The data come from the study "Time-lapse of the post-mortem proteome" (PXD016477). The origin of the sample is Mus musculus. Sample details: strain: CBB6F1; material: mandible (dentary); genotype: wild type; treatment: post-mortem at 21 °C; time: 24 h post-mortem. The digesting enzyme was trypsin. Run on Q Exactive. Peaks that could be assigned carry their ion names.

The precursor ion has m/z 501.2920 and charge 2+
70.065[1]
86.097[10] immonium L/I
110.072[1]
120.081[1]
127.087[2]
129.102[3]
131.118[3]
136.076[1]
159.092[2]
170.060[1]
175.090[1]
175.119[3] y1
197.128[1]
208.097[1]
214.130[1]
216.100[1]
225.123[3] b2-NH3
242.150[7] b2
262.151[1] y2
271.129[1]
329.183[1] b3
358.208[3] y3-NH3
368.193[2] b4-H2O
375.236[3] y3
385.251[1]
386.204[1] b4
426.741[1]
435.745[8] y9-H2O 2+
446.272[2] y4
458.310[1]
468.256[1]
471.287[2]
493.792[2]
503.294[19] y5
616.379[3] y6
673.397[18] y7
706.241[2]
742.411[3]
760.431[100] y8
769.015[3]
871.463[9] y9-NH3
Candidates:
  IQSGLGALSR, probability 0.99
Mods: none | Formula: C42H76N14O14 | Calculated monoisotopic mass: 1000.5665 Da | Backbone bonds with an ion: 8 of 9 | Source protein: Caveolae-associated protein 3 (Cavin3, Q91VJ2) | Taxon: Mus musculus | Observed mass: 1000.569 Da